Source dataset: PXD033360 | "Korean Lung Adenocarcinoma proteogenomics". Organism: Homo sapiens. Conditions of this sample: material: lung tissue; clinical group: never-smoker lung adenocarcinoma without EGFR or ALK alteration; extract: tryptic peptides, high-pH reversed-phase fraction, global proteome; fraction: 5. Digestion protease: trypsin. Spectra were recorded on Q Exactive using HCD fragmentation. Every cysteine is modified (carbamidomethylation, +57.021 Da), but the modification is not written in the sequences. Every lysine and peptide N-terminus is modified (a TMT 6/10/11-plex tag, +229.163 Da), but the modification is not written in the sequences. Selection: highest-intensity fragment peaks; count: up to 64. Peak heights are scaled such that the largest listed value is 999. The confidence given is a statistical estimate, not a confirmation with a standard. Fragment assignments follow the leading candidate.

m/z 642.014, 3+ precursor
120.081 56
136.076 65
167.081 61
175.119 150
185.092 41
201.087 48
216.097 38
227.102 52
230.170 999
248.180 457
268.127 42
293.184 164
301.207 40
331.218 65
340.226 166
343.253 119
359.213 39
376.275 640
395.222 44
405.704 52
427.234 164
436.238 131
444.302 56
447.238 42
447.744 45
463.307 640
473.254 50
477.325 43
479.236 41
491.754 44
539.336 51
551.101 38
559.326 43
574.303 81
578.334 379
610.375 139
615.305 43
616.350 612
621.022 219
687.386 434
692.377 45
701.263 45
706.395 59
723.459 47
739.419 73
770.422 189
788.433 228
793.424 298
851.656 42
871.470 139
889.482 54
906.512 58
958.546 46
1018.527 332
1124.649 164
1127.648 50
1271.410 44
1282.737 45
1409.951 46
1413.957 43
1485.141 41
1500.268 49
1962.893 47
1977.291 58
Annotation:
y1: 376.275
y2: 463.307
y3: 578.334
y4: 706.395
y5: 793.424
y6: 906.512
b1: 343.253
b2: 444.302
b4: 616.350
b5: 687.386
b6: 788.433
b7: 889.482
b8: 1018.527
b6-H2O: 770.422
b7-H2O: 871.470
int SQ: 216.097
cleaved tag: 230.170
Sequence: LTGDATTELSQDSK
Confidence: 99%
Explained intensity: 59%; Cleavages seen: 12 of 13; Source protein: Collagen alpha-1(XII) chain (COL12A1, Q99715); Residues: 987-1000; Organism: Homo sapiens; Peptide ends: one end was not made by the enzyme; Order not shown by the fragments: G3-D4